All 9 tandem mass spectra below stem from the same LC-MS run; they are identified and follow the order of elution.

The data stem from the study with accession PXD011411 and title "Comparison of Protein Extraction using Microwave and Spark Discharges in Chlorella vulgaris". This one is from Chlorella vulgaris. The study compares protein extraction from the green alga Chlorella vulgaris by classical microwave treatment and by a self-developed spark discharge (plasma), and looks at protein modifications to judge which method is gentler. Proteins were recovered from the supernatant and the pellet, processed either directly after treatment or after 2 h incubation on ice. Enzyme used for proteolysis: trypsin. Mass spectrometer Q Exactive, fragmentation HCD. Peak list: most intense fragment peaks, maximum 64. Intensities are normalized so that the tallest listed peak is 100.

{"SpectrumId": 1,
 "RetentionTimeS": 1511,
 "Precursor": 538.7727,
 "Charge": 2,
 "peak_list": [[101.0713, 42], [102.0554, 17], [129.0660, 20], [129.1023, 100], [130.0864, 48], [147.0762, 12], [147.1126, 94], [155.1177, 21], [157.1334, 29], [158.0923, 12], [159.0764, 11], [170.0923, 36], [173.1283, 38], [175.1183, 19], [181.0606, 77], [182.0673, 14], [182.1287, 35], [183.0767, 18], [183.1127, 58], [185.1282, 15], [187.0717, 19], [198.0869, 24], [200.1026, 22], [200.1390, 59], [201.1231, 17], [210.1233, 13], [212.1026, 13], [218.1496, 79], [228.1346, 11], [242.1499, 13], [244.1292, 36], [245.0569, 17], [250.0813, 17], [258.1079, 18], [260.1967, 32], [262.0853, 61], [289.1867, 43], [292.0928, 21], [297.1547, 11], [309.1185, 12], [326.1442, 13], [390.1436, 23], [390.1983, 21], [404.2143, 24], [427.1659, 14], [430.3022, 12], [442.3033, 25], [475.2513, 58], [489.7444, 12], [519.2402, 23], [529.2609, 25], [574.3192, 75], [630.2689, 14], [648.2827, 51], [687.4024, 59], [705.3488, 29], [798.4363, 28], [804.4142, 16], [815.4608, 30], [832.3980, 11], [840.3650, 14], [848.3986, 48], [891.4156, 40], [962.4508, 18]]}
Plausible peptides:
1. NM(+15.99)QLVADAAK: confident, 99%
Interpreted peaks:
129.1023	y1-18
147.1126	y1
218.1496	y2
574.3192	y6
262.0853	b2
200.1390	y2-18
687.4024	y7
475.2513	y5
130.0864	y1-17
289.1867	y3
101.0713	imm Q
815.4608	y8
798.4363	y8-17
198.0869	b2-64
404.2143	y4
390.1436	b3
258.1079	internal ADA
201.1231	y2-17
245.0569	b2-17
326.1442	b3-64

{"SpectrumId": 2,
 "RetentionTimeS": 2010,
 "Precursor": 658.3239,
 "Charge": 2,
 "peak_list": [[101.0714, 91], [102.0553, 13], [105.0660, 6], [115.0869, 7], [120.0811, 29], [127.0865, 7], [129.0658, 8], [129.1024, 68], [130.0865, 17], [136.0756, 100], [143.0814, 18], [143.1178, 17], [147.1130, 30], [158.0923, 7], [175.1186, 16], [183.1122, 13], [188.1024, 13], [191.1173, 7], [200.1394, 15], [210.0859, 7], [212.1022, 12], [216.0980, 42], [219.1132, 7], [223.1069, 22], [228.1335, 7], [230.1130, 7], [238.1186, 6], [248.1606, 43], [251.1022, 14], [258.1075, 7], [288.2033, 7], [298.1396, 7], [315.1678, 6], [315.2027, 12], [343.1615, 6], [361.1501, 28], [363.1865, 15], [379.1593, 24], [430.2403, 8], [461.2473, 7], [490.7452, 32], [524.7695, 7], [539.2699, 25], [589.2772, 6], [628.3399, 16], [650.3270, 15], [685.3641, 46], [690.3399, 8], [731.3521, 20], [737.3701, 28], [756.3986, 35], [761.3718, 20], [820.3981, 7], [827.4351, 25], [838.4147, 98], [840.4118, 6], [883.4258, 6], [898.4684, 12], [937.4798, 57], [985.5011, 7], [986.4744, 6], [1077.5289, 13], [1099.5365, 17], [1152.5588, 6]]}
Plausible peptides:
1. YSQVTSSSLDTK: confident, 99%
Interpreted peaks:
136.0756	imm Y
838.4147	y8
101.0714	imm Q
129.1024	y1-18
937.4798	y9
248.1606	y2
147.1130	y1
737.3701	y7
361.1501	b3-18
379.1593	b3
223.1069	a2
130.0865	y1-17
363.1865	y3
650.3270	y6
251.1022	b2
820.3981	y8-18
524.7695	y10-17^2
315.1678	internal SQV
1152.5588	y11

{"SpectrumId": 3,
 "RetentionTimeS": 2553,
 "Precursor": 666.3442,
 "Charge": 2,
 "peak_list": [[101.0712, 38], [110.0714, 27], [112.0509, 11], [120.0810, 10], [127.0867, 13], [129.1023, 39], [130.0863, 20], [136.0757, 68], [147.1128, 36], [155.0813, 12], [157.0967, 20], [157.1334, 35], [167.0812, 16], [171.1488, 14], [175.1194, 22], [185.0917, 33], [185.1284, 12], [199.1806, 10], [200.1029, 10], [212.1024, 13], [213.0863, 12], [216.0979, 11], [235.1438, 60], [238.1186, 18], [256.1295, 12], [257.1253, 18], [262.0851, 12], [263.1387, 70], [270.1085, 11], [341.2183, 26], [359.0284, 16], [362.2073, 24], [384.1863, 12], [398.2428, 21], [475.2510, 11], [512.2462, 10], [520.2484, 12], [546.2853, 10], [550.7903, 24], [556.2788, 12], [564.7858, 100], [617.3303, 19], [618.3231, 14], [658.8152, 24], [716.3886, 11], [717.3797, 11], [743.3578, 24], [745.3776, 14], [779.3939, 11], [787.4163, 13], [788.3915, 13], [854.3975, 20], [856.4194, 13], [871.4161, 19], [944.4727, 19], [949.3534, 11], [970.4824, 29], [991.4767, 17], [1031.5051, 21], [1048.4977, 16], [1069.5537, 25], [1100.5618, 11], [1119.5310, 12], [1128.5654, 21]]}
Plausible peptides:
1. VYVVQSEEGPPK: confident, 99%
Interpreted peaks:
263.1387	b2
136.0757	imm Y
235.1438	a2
129.1023	y1-18
101.0712	imm Q
147.1128	y1
970.4824	y9
341.2183	y3
1069.5537	y10
743.3578	y7
362.2073	b3
398.2428	y4
130.0863	y1-17
854.3975	y8-17
871.4161	y8
991.4767	b9

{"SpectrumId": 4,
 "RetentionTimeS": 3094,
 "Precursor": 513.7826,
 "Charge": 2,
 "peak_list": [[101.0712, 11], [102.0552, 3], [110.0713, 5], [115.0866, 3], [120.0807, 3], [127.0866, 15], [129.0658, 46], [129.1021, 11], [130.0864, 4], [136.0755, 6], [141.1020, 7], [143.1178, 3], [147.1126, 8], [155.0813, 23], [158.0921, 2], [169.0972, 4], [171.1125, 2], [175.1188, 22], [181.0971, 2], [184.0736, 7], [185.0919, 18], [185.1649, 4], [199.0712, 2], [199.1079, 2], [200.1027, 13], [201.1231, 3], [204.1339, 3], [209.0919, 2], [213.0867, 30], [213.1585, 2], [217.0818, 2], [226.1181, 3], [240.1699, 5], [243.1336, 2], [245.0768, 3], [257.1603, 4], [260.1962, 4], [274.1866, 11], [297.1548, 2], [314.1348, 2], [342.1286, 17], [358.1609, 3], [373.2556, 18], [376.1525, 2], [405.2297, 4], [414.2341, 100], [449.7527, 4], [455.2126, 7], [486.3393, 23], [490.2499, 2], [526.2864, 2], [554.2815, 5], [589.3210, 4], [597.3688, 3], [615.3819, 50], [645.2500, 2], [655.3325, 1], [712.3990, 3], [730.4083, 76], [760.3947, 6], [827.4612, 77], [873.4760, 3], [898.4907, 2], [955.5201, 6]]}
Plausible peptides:
1. AGAPDELVVR: confident, 99%
Interpreted peaks:
414.2341	y7^2
827.4612	y7
730.4083	y6
615.3819	y5
129.0658	b2
213.0867	internal PD
486.3393	y4
175.1188	y1
373.2556	y3
185.0919	internal PD-28
342.1286	internal PDE
200.1027	b3
274.1866	y2
101.0712	a2
141.1020	internal AP-28
455.2126	internal PDEL
955.5201	y9
554.2815	internal PDELV
449.7527	y8^2
405.2297	y7-18^2
257.1603	y2-17
169.0972	internal AP
185.1649	internal LV-28
358.1609	internal DEL
712.3990	y6-18
245.0768	internal DE
597.3688	y5-18
102.0552	imm E
226.1181	internal GAP
898.4907	y8
158.0921	y1-17
213.1585	internal LV
243.1336	internal EL
297.1548	b4
217.0818	internal DE-28

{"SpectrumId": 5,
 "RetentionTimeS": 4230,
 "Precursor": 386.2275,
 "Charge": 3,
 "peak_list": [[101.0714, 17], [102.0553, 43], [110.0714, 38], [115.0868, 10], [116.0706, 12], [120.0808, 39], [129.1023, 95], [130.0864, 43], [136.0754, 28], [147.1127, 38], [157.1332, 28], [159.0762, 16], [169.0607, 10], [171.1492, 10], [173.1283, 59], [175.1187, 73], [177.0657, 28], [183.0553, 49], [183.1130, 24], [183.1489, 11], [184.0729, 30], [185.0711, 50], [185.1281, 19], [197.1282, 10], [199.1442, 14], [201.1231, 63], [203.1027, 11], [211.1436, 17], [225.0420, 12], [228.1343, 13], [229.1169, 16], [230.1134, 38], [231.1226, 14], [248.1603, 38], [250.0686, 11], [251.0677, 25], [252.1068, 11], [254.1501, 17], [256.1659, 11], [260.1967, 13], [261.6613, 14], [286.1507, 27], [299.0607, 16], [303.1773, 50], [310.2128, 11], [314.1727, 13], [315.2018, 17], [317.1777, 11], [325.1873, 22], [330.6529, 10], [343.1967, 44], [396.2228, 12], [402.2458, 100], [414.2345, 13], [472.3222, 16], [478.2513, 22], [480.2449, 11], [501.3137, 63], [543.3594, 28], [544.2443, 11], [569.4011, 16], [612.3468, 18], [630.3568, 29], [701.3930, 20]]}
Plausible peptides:
1. ISAALAEVVQR: confident, 99%
Interpreted peaks:
402.2458	y3
175.1187	y1
201.1231	b2
501.3137	y4
173.1283	a2
303.1773	y2
343.1967	b4
102.0553	imm E
230.1134	internal SAA
630.3568	y5
286.1507	y2-17
183.1130	b2-18
325.1873	b4-18
701.3930	y6
612.3468	y5-18
101.0714	imm Q
254.1501	b3-18
315.2018	a4
314.1727	internal LAE
256.1659	internal AAL

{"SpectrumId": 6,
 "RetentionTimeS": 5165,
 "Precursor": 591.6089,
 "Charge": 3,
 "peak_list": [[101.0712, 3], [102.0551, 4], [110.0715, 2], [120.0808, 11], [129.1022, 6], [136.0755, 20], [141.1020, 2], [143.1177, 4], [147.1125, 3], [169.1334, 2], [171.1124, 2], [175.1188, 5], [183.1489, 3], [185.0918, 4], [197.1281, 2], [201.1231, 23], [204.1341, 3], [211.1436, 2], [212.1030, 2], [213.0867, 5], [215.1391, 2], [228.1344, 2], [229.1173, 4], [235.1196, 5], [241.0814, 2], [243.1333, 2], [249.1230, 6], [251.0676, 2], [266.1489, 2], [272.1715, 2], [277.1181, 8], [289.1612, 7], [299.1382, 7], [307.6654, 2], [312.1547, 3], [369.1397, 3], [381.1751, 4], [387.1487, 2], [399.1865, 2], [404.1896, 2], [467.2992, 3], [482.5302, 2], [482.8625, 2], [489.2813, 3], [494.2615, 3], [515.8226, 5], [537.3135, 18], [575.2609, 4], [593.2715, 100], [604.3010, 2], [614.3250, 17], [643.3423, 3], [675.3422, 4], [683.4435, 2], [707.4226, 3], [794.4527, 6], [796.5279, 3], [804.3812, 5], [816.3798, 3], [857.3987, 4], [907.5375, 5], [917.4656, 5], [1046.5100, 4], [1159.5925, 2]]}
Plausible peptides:
1. DPVSLPNSM(+15.99)SDPLDNR: fairly confident, 90%
Interpreted peaks:
614.3250	y5
289.1612	y2
175.1188	y1
213.0867	b2
185.0918	a2
381.1751	b4-18
816.3798	y7
312.1547	b3
494.2615	b5-18
307.6654	y5^2
399.1865	b4
404.1896	y3

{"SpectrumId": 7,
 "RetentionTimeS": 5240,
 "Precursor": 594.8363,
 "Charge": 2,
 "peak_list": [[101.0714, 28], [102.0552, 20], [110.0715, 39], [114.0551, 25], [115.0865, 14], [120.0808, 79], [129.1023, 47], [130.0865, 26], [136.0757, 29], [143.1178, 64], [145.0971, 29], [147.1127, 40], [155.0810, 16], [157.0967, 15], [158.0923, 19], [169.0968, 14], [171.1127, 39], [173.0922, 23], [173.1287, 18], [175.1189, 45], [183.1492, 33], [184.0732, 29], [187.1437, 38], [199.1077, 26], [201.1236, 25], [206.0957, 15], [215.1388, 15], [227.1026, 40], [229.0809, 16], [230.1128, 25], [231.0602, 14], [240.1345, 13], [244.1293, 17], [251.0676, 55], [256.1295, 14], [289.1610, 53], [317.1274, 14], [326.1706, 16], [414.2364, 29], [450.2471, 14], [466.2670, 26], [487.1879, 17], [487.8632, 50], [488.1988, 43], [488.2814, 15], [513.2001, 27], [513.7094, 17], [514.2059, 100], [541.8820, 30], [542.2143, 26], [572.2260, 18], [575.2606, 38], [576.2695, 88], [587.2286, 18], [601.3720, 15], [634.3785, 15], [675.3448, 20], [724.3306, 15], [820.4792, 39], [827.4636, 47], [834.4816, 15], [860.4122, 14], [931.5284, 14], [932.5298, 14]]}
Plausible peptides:
1. GLSPEQVAFLK: fairly confident, 90%
Interpreted peaks:
120.0808	imm F
143.1178	a2
129.1023	y1-18
147.1127	y1
171.1127	b2
101.0714	imm Q
466.2670	y8^2
130.0865	y1-17
102.0552	imm E
834.4816	y7
932.5298	y8 isotope
931.5284	y8
240.1345	b3-18

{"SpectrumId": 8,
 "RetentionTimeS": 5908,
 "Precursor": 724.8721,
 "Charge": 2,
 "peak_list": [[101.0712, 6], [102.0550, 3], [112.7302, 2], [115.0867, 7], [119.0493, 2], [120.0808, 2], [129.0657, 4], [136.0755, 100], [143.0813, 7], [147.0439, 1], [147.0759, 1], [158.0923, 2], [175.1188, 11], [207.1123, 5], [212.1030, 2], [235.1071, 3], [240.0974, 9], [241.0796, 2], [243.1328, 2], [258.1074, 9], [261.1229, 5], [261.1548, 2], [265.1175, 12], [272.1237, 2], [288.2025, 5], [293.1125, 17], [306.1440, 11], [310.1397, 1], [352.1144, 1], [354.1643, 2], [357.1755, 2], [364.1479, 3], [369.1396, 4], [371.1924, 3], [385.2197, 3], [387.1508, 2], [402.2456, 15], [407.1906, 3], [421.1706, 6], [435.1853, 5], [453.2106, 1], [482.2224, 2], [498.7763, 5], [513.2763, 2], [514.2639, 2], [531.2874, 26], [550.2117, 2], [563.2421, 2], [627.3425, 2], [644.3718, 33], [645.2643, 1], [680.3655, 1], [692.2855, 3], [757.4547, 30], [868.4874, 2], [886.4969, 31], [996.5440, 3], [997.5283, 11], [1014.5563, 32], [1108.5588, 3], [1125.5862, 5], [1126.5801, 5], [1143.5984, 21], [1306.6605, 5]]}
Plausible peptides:
1. AAYEQELLENLR: confident, 99%
Interpreted peaks:
136.0755	imm Y
644.3718	y5
1014.5563	y8
886.4969	y7
757.4547	y6
531.2874	y4
1143.5984	y9
293.1125	internal YE
402.2456	y3
265.1175	internal YE-28
306.1440	b3
997.5283	y8-17
175.1188	y1
258.1074	internal EQ
240.0974	internal EQ-18
115.0867	a2
143.0813	b2
101.0712	imm Q
421.1706	internal YEQ
207.1123	internal AY-28
498.7763	y8-18^2
1306.6605	y10
288.2025	y2
1126.5801	y9-17
1125.5862	y9-18
435.1853	b4
369.1396	internal EQE-18
371.1924	internal QEL
235.1071	internal AY
996.5440	y8-18
407.1906	a4
385.2197	y3-17
102.0550	imm E
364.1479	internal AYE
692.2855	b6
868.4874	y7-18
563.2421	b5
357.1755	internal LEN
243.1328	internal EL
513.2763	y4-18
387.1508	internal EQE
627.3425	y5-17
514.2639	y4-17
550.2117	internal YEQE
158.0923	y1-17

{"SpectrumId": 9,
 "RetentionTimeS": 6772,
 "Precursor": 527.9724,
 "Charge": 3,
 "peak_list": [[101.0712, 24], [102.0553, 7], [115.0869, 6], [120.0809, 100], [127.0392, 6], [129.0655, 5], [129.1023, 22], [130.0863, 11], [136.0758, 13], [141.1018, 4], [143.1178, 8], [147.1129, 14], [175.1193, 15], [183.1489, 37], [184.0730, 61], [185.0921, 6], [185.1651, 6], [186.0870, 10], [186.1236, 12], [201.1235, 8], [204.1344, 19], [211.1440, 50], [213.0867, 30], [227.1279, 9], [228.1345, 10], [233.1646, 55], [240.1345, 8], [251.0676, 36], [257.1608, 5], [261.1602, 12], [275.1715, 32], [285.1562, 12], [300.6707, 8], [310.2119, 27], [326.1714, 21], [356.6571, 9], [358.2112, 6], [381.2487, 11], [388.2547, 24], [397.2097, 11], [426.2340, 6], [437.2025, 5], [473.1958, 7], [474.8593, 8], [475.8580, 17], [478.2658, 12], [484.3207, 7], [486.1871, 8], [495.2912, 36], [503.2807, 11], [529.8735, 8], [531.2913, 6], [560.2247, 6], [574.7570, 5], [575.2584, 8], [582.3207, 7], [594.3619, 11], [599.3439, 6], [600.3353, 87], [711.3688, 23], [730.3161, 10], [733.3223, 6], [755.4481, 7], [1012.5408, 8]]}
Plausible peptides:
1. LFPLVANVQPDLAGK: confident, 99%
Interpreted peaks:
120.0809	imm F
600.3353	y6
233.1646	a2
495.2912	internal PLVAN
275.1715	y3
310.2119	internal PLV
101.0712	imm Q
388.2547	y4
711.3688	y7-17
129.1023	y1-18
326.1714	internal PDL
204.1344	y2
147.1129	y1
186.1236	y2-18
261.1602	b2
285.1562	internal VAN
594.3619	internal PLVANV
397.2097	internal PDLA
130.0863	y1-17
503.2807	y5
381.2487	internal PLVA
300.6707	y6^2
1012.5408	y10
755.4481	b7
582.3207	y6-18
358.2112	b3
257.1608	y3-18